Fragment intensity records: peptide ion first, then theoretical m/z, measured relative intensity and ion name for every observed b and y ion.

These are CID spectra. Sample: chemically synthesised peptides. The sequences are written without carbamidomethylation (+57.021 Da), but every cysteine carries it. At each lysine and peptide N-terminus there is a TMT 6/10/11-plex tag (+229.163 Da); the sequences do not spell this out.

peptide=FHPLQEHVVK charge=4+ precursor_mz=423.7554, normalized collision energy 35
257.652 5 b2++
287.710 3 y3++
356.239 2 y4++
362.721 3 b4++
373.536 32 b7+++
376.276 27 y1
377.239 9 b1
393.575 100 y8+++
406.559 23 b8+++
439.261 3 y9+++
439.582 4 b9+++
475.344 50 y2
484.790 8 y6++
491.271 9 b6++
514.298 36 b2
541.332 7 y7++
559.801 59 b7++
574.413 5 y3
589.858 8 y8++
609.335 5 b8++
981.536 2 b6

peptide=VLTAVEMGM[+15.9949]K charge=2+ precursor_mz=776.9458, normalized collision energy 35
329.239 70 b1
376.276 29 y1
442.323 65 b2
505.764 1 y7++
523.311 8 y2
543.370 53 b3
580.333 29 y3
614.407 72 b4
711.373 47 y4
713.476 78 b5
840.416 47 y5
842.518 100 b6
939.484 41 y6
973.559 45 b7
1010.521 38 y7
1030.580 25 b8
1111.569 48 y8
1177.616 8 b9
1224.653 55 y9

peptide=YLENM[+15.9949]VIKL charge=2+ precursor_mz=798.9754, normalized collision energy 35
393.234 23 b1
489.360 33 y2
506.318 18 b2
602.444 20 y3
635.360 30 b3
701.512 63 y4
733.428 100 b8++
749.403 20 b4
848.548 6 y5
896.439 7 b5
962.591 15 y6
995.507 10 b6
1091.633 10 y7
1108.591 15 b7
1204.717 15 y8

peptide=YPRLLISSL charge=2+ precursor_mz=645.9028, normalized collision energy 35
219.134 6 y2
306.166 3 y3
380.239 6 b4++
393.234 36 b1
436.781 17 b5++
493.323 22 b6++
536.839 25 b7++
580.355 67 b8++
759.471 3 b4
872.556 11 b5
898.572 100 y8
985.640 19 b6
1072.672 8 b7
1159.704 6 b8

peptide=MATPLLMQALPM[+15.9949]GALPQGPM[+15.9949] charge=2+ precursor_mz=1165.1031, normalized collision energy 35
533.295 3 b3
545.239 43 y5
658.323 9 y6
743.432 2 b5
786.381 2 y8
856.516 5 b6
987.557 6 b7
1030.470 100 y10
1115.615 8 b8
1143.554 7 y11
1186.653 11 b9
1214.591 3 y12
1299.737 98 b10
1342.649 4 y13
1473.690 2 y14
1543.825 2 b12
1586.774 1 y15
1671.883 7 b14
1784.967 46 b15
1796.911 2 y17

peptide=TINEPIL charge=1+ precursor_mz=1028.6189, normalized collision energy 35
331.218 5 b1
444.302 11 b2
558.345 23 b3
687.387 100 b4
784.440 12 b5
897.524 44 b6